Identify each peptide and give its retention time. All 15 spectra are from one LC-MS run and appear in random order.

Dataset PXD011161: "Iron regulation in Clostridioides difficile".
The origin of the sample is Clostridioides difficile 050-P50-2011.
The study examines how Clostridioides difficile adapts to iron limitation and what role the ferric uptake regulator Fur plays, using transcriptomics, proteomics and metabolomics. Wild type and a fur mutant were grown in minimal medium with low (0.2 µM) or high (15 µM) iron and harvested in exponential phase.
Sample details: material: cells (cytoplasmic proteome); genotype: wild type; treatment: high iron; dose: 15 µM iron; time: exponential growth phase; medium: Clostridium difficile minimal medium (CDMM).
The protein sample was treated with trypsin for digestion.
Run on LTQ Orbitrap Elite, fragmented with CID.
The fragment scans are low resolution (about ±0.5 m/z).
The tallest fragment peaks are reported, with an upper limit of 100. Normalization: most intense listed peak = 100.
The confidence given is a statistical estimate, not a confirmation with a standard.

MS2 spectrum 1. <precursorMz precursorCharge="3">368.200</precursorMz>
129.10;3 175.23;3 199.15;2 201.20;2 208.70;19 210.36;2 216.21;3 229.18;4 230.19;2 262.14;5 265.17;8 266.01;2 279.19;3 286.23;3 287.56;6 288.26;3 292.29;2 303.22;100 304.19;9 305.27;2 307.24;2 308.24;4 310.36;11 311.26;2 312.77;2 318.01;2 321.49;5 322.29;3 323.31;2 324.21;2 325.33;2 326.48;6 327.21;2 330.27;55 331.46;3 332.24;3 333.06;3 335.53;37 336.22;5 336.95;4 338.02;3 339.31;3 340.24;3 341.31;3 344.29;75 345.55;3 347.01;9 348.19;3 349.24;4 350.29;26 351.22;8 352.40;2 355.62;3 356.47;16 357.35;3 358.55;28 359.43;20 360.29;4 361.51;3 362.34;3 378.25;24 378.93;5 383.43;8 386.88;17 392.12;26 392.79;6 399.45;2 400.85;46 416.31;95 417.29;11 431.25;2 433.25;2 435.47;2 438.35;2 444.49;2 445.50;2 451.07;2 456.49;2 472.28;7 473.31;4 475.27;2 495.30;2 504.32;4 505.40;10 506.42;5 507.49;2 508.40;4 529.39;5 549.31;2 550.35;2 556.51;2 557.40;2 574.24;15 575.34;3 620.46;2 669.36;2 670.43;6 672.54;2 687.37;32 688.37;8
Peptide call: SKEDNLIQR
Reliability: 99%
Fragment matches: 175.23 = y1, 208.70 = y3^2, 216.21 = b2, 303.22 = y2, 344.29 = b6^2, 400.85 = b7^2, 416.31 = y3, 417.29 = y3 M+1, 529.39 = y4, 574.24 = b5, 575.34 = b5 M+1, 687.37 = b6, 688.37 = b6 M+1
RT (min): 23.7

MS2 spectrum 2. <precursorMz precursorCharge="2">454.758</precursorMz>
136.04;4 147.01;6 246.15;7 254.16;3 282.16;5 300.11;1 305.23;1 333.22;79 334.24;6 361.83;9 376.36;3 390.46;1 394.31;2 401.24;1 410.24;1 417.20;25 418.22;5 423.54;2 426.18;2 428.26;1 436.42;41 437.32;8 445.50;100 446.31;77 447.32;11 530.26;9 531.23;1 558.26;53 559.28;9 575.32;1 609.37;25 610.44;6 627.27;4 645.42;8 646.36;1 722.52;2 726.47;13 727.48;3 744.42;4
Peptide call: EGLYLSVK
Reliability: 99%
Fragment matches: 136.04 = imm(Y), 147.01 = y1, 246.15 = y2, 282.16 = b3-H2O, 300.11 = b3, 333.22 = y3, 361.83 = y6^2, 445.50 = precursor-H2O^2, 446.31 = y4, 447.32 = y4 M+1, 558.26 = b5-H2O, 559.28 = b5-H2O M+1, 609.37 = y5, 610.44 = y5 M+1, 645.42 = b6-H2O, 646.36 = b6-H2O M+1, 744.42 = b7-H2O
RT (min): 47.0

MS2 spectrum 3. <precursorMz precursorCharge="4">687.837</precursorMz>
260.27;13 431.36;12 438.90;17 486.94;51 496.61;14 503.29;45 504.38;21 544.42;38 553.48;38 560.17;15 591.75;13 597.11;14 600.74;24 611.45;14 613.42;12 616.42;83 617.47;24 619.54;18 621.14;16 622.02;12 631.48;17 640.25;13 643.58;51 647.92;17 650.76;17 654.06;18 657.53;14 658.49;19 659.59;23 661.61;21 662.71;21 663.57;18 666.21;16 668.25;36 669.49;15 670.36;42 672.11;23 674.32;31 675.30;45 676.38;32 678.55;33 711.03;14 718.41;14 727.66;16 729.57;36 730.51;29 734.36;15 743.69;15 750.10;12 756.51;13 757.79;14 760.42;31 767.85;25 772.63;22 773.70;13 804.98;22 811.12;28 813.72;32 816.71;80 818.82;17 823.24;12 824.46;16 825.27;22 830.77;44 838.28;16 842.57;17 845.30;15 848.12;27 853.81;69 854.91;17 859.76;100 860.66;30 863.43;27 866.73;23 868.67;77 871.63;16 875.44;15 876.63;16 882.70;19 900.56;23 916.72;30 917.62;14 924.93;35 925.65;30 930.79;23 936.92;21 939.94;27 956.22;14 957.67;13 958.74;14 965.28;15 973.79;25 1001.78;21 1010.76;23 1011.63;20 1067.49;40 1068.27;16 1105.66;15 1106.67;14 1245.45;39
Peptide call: ATEIEDLQLGKDNSENDM[+15.9949]LLNEIK
Reliability: 99%
Fragment matches: 260.27 = y2, 503.29 = y4, 504.38 = y4 M+1, 544.42 = b5, 553.48 = y9^2, 616.42 = y5, 617.47 = y5 M+1, 657.53 = b12^2, 718.41 = y12^2, 729.57 = y6, 816.71 = y21^3, 868.67 = y15^2, 876.63 = y7, 900.56 = b8, 924.93 = y16^2, 936.92 = b17^2, 1010.76 = b18^2, 1067.49 = b19^2, 1105.66 = y9, 1245.45 = b22^2
RT (min): 67.8

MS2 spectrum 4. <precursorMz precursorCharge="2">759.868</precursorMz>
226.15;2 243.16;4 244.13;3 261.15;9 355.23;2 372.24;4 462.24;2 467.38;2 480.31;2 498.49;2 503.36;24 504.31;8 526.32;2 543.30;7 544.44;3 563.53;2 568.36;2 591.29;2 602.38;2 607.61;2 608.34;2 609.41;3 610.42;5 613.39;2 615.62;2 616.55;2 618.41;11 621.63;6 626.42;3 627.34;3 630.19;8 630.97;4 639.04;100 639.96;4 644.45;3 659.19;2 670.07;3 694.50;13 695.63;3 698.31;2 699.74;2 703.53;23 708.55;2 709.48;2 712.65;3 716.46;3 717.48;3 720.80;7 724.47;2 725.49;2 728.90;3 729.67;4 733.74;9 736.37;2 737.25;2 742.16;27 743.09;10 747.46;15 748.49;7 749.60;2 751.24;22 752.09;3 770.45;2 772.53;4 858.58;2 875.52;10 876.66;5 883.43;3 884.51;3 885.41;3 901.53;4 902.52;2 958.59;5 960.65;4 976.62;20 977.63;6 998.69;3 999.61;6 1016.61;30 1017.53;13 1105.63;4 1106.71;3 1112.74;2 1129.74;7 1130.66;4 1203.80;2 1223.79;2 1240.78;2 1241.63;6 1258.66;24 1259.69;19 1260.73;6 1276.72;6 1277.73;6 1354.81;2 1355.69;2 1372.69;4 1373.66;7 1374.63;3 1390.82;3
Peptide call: LEGNETKEDLENK
Reliability: 99%
Fragment matches: 261.15 = y2, 372.24 = y3-H2O, 503.36 = y4, 504.31 = y4 M+1, 526.32 = b5-NH3, 543.30 = b5, 544.44 = b5 M+1, 610.42 = y10^2, 618.41 = y5, 626.42 = b6-H2O, 639.04 = y11^2, 644.45 = b6, 694.50 = y12-H2O^2, 703.53 = y12^2, 747.46 = y6, 748.49 = y6 M+1, 751.24 = precursor-H2O^2, 772.53 = b7, 875.52 = y7, 876.66 = y7 M+1, 883.43 = b8-H2O, 901.53 = b8, 902.52 = b8 M+1, 958.59 = y8-H2O, 976.62 = y8, 977.63 = y8 M+1, 1016.61 = b9, 1017.53 = b9 M+1, 1105.63 = y9, 1106.71 = y9 M+1, 1129.74 = b10, 1130.66 = b10 M+1, 1241.63 = b11-NH3, 1258.66 = b11, 1276.72 = y11, 1277.73 = y11 M+1, 1355.69 = b12-NH3, 1372.69 = b12
RT (min): 24.7

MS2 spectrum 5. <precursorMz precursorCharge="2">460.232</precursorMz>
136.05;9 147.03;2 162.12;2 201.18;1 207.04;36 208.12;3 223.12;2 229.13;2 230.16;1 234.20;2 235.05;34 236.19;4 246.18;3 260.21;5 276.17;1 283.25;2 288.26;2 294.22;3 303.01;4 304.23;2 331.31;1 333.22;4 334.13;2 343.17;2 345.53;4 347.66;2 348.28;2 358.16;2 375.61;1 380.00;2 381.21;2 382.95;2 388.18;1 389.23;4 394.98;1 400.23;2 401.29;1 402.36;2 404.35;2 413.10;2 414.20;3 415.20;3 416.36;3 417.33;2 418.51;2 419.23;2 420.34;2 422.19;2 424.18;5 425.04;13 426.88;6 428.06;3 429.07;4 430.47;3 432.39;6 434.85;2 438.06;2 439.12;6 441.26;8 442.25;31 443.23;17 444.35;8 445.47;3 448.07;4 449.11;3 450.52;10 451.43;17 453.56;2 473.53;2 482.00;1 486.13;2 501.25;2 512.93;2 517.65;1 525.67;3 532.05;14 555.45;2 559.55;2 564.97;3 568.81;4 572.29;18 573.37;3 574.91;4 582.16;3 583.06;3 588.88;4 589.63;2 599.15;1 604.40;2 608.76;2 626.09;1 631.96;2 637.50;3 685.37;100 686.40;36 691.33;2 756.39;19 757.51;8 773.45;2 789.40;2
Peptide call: YALDYFK
Reliability: 95%
Fragment matches: 147.03 = y1, 207.04 = a2, 235.05 = b2, 294.22 = y2, 348.28 = b3, 451.43 = precursor-H2O^2, 572.29 = y4, 573.37 = y4 M+1, 685.37 = y5, 686.40 = y5 M+1, 756.39 = y6, 757.51 = y6 M+1, 773.45 = b6
RT (min): 55.7

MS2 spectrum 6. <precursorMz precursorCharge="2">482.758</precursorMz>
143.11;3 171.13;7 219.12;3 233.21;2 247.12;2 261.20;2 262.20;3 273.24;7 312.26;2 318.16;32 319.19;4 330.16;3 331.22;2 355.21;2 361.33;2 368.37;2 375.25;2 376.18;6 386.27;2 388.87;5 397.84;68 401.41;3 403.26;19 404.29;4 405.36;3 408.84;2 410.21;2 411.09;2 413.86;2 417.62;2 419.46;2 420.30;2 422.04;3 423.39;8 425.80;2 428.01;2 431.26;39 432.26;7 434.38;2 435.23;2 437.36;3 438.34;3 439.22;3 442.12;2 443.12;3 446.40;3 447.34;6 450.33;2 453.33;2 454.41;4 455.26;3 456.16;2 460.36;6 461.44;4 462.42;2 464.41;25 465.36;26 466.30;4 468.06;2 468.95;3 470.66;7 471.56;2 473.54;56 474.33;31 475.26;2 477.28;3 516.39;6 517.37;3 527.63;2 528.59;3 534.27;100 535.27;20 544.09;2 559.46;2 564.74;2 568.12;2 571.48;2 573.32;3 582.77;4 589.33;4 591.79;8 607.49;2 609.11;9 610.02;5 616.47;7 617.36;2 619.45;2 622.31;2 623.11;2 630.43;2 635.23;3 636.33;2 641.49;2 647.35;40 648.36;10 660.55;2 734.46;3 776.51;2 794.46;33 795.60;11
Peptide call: GLFLGTNDK
Reliability: 99%
Fragment matches: 143.11 = a2, 171.13 = b2, 262.20 = y2, 318.16 = b3, 376.18 = y3, 397.84 = y7^2, 403.26 = a4, 431.26 = b4, 432.26 = b4 M+1, 473.54 = precursor-H2O^2, 477.28 = y4, 534.27 = y5, 535.27 = y5 M+1, 589.33 = b6, 647.35 = y6, 648.36 = y6 M+1, 794.46 = y7, 795.60 = y7 M+1
RT (min): 46.4

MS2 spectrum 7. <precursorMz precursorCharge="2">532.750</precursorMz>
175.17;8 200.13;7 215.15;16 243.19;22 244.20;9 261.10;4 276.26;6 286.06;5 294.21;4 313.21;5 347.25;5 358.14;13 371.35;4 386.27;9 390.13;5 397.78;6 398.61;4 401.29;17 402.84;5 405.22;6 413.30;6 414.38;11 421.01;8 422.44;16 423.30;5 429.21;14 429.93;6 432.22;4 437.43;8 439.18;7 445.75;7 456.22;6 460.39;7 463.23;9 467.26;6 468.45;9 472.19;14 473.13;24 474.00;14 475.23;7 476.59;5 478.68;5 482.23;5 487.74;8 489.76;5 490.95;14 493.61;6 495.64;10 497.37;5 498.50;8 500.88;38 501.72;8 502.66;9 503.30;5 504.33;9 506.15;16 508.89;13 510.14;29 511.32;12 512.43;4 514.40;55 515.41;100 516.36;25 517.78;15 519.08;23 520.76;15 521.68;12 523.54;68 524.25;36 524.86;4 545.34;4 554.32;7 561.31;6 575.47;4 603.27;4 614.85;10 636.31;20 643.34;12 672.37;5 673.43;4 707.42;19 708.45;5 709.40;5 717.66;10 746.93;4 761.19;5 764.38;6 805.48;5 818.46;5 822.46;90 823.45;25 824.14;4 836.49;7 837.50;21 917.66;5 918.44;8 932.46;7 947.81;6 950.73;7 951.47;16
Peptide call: LEDAVDQM[+15.9949]K
Reliability: 99%
Fragment matches: 215.15 = a2, 243.19 = b2, 294.21 = y2, 358.14 = b3, 401.29 = a4, 405.22 = y3-NH3, 429.21 = b4, 523.54 = precursor-H2O^2, 636.31 = y5, 643.34 = b6, 707.42 = y6, 708.45 = y6 M+1, 822.46 = y7, 823.45 = y7 M+1, 918.44 = b8, 951.47 = y8
RT (min): 22.2

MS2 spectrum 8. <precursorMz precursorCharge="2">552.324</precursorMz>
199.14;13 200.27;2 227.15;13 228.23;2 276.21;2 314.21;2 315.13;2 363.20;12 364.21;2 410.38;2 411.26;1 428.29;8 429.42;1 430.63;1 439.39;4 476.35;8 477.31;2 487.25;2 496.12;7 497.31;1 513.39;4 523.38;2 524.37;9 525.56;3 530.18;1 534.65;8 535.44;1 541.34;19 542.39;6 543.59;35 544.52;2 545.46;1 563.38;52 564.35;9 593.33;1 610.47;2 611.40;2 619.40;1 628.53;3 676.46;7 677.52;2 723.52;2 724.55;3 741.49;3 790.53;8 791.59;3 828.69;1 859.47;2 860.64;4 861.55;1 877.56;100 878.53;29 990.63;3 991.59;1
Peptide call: IISNISLSTR
Reliability: 99%
Fragment matches: 199.14 = a2, 227.15 = b2, 276.21 = y2, 314.21 = b3, 363.20 = y3, 364.21 = y3 M+1, 428.29 = b4, 429.42 = b4 M+1, 439.39 = y8^2, 476.35 = y4, 477.31 = y4 M+1, 513.39 = a5, 523.38 = b5-H2O, 524.37 = b5-NH3, 525.56 = b5-NH3 M+1, 541.34 = b5, 542.39 = b5 M+1, 543.59 = precursor-H2O^2, 563.38 = y5, 564.35 = y5 M+1, 610.47 = b6-H2O, 628.53 = b6, 676.46 = y6, 677.52 = y6 M+1, 723.52 = b7-H2O, 724.55 = b7-NH3, 741.49 = b7, 790.53 = y7, 791.59 = y7 M+1, 860.64 = y8-NH3, 861.55 = y8-NH3 M+1, 877.56 = y8, 878.53 = y8 M+1, 990.63 = y9, 991.59 = y9 M+1
RT (min): 44.7

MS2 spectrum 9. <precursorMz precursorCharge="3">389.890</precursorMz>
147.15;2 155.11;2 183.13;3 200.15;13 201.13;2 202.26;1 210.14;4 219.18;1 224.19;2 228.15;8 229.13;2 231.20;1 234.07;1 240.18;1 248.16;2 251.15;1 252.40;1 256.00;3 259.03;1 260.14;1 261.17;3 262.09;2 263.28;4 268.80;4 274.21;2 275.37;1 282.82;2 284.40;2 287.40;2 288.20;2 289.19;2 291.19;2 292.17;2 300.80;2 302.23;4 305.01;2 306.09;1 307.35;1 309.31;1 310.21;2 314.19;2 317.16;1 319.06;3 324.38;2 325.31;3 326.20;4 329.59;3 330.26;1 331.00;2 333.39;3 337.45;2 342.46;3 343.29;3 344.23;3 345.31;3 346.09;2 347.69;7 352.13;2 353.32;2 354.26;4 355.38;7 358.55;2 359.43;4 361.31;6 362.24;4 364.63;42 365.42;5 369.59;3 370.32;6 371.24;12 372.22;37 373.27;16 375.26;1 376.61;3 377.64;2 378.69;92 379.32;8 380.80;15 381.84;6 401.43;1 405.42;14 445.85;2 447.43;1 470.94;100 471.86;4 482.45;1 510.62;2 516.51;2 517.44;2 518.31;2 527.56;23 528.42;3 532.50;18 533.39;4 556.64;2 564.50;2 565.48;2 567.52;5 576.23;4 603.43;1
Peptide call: NLMDLAIIHK
Reliability: 98%
Fragment matches: 200.15 = a2, 228.15 = b2, 379.32 = y3-H2O, 405.42 = y7^2, 470.94 = y8^2, 527.56 = y9^2
RT (min): 64.6

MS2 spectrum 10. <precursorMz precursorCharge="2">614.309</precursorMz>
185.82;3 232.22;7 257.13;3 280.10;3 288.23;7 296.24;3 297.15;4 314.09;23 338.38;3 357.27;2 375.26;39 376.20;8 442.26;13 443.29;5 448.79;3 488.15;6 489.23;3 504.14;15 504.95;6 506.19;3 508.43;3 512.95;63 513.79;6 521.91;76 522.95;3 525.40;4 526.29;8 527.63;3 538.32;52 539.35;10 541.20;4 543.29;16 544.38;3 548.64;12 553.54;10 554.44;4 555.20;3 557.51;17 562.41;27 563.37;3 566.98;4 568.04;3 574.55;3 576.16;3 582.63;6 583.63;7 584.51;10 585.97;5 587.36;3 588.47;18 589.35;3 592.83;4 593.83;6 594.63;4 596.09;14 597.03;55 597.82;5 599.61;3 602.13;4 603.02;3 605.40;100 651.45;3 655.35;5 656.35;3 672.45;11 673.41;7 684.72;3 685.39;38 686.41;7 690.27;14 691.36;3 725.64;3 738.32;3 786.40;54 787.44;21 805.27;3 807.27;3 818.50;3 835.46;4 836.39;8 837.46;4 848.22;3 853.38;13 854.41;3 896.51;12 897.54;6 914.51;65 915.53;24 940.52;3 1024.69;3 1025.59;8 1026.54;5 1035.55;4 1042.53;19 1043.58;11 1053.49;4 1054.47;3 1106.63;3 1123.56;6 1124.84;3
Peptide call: NAQQTFYSLR
Reliability: 99%
Fragment matches: 288.23 = y2, 296.24 = b3-H2O, 297.15 = b3-NH3, 314.09 = b3, 357.27 = y3-H2O, 375.26 = y3, 376.20 = y3 M+1, 442.26 = b4, 443.29 = b4 M+1, 512.95 = y8-H2O^2, 521.91 = y8^2, 526.29 = b5-NH3, 538.32 = y4, 539.35 = y4 M+1, 543.29 = b5, 544.38 = b5 M+1, 557.51 = y9^2, 605.40 = precursor-H2O^2, 685.39 = y5, 686.41 = y5 M+1, 690.27 = b6, 691.36 = b6 M+1, 786.40 = y6, 787.44 = y6 M+1, 835.46 = b7-H2O, 836.39 = b7-NH3, 837.46 = b7-NH3 M+1, 853.38 = b7, 854.41 = b7 M+1, 896.51 = y7-H2O, 914.51 = y7, 915.53 = y7 M+1, 940.52 = b8, 1025.59 = y8-NH3 or a9, 1035.55 = b9-H2O, 1042.53 = y8, 1043.58 = y8 M+1, 1053.49 = b9, 1054.47 = b9 M+1
RT (min): 46.0

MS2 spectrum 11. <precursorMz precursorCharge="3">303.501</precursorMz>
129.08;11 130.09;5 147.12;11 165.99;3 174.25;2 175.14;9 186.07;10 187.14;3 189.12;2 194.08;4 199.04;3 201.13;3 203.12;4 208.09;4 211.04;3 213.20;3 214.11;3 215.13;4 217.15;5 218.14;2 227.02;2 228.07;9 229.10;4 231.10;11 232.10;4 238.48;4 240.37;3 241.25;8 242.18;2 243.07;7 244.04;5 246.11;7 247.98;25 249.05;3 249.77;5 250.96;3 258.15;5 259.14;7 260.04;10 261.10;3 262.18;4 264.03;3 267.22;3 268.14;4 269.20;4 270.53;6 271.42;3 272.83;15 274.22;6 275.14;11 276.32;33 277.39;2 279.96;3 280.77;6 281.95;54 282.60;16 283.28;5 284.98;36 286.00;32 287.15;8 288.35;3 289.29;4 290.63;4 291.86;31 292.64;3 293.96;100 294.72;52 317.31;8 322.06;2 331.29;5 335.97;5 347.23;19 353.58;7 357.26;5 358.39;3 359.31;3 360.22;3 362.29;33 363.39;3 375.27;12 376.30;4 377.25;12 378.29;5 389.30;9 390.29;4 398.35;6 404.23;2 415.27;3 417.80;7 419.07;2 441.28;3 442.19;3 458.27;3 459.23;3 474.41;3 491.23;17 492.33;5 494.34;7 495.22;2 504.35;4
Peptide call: GKTQM[+15.9949]VTK
Reliability: 98%
Fragment matches: 129.08 = y1-H2O, 147.12 = y1, 186.07 = b2, 231.10 = y2-NH3, 247.98 = y2 or y4^2, 272.83 = b5-H2O^2, 281.95 = b5^2, 347.23 = y3, 362.29 = y6^2
RT (min): 5.2

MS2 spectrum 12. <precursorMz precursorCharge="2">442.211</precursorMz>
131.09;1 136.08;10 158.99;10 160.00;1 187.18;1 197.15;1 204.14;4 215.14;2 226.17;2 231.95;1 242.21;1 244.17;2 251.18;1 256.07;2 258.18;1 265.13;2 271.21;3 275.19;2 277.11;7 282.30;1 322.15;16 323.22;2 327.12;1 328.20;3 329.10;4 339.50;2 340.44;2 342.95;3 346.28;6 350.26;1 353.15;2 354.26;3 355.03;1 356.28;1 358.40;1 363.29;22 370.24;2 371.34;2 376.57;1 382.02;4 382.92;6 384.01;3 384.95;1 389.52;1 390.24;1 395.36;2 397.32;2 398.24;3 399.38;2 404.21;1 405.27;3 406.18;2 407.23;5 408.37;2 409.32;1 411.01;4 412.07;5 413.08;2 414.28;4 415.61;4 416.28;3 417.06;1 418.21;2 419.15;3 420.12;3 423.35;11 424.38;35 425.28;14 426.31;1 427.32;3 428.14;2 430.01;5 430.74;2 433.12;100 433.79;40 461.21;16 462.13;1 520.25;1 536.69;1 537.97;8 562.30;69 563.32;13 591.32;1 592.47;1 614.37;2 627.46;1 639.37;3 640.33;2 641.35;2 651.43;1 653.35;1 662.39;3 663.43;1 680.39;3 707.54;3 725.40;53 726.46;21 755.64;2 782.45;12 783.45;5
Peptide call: TGYTDAAGK
Reliability: 99%
Fragment matches: 136.08 = imm(Y), 158.99 = b2, 204.14 = y2, 275.19 = y3, 322.15 = b3, 346.28 = y4, 363.29 = y7^2, 405.27 = b4-H2O, 423.35 = b4, 433.12 = precursor-H2O^2, 461.21 = y5, 462.13 = y5 M+1, 562.30 = y6, 563.32 = y6 M+1, 662.39 = b7-H2O, 663.43 = b7-H2O M+1, 680.39 = b7, 725.40 = y7, 726.46 = y7 M+1, 782.45 = y8, 783.45 = y8 M+1
RT (min): 17.2

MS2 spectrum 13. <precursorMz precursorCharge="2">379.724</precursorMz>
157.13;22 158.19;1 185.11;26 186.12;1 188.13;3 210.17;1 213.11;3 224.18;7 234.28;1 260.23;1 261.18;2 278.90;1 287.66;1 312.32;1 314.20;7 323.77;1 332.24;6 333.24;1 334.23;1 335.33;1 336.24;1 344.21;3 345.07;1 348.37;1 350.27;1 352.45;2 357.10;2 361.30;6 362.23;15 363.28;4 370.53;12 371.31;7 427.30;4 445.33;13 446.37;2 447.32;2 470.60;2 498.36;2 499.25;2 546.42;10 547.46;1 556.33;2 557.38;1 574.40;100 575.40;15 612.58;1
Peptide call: AIEIANK
Reliability: 99%
Fragment matches: 157.13 = a2, 185.11 = b2, 261.18 = y2, 332.24 = y3, 344.21 = y6^2, 370.53 = precursor-H2O^2, 427.30 = b4, 445.33 = y4, 446.37 = y4 M+1, 574.40 = y5, 575.40 = y5 M+1
RT (min): 22.9

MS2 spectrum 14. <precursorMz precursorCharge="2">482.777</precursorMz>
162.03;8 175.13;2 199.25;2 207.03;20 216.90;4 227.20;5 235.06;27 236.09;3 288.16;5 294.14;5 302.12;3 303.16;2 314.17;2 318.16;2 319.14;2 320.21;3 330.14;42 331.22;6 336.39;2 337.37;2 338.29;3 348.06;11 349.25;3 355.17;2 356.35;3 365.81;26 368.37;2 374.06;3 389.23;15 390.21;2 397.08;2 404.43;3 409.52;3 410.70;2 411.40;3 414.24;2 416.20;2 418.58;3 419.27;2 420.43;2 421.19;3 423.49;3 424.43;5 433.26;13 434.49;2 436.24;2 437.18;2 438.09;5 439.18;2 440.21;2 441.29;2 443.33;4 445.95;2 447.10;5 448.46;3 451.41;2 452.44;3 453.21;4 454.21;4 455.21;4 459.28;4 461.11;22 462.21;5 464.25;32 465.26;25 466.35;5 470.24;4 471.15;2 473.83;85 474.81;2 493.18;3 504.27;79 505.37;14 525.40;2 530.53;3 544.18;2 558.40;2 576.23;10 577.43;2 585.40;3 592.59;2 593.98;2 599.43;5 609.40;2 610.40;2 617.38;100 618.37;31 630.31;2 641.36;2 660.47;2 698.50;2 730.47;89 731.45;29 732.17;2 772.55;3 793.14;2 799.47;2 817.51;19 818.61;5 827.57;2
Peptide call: FSILDTIR
Reliability: 99%
Fragment matches: 175.13 = y1, 207.03 = a2, 235.06 = b2, 288.16 = y2, 320.21 = a3, 330.14 = b3-H2O, 348.06 = b3, 365.81 = y6^2, 389.23 = y3, 390.21 = y3 M+1, 433.26 = a4, 443.33 = b4-H2O, 461.11 = b4, 462.21 = b4 M+1, 473.83 = precursor-H2O^2, 504.27 = y4, 505.37 = y4 M+1, 576.23 = b5, 617.38 = y5, 618.37 = y5 M+1, 730.47 = y6, 731.45 = y6 M+1, 817.51 = y7, 818.61 = y7 M+1
RT (min): 68.9

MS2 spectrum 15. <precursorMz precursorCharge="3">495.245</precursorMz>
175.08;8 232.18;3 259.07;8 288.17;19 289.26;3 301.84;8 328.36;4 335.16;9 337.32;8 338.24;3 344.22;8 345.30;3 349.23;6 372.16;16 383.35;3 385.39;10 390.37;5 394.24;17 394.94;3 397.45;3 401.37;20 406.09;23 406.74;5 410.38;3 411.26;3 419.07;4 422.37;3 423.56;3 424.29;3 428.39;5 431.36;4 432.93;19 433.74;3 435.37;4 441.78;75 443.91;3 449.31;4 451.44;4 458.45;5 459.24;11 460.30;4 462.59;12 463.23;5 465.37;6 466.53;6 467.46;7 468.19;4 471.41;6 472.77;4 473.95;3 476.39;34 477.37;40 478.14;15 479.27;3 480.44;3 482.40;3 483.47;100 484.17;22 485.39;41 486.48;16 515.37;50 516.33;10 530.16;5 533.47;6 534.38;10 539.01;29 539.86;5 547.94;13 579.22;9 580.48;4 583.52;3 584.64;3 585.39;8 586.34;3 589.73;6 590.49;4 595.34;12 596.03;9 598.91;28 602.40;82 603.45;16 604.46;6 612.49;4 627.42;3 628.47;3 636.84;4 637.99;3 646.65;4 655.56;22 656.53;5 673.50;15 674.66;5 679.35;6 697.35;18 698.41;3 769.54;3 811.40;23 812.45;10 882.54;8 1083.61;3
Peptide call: EM[+15.9949]ISGYNASNIIR
Reliability: 99%
Fragment matches: 259.07 = b2-H2O, 288.17 = y2, 337.32 = y6^2, 349.23 = b6^2, 372.16 = b3-H2O, 383.35 = y3-H2O, 385.39 = y7-H2O^2, 390.37 = b3, 394.24 = y7^2, 401.37 = y3, 406.09 = b7^2, 432.93 = b8-H2O^2, 441.78 = b8^2, 459.24 = b4-H2O, 460.30 = b4-H2O M+1, 477.37 = b4, 485.39 = b9^2, 515.37 = y4, 516.33 = y4 M+1, 534.38 = b5, 539.01 = y10-H2O^2, 547.94 = y10^2, 585.39 = y5-NH3, 586.34 = y5-NH3 M+1, 595.34 = y11-H2O^2, 598.91 = b11^2, 602.40 = y5, 603.45 = y5 M+1, 655.56 = b12^2, 673.50 = y6, 674.66 = y6 M+1, 679.35 = b6-H2O, 697.35 = b6, 698.41 = b6 M+1, 811.40 = b7, 812.45 = b7 M+1, 882.54 = b8, 1083.61 = b10
RT (min): 48.2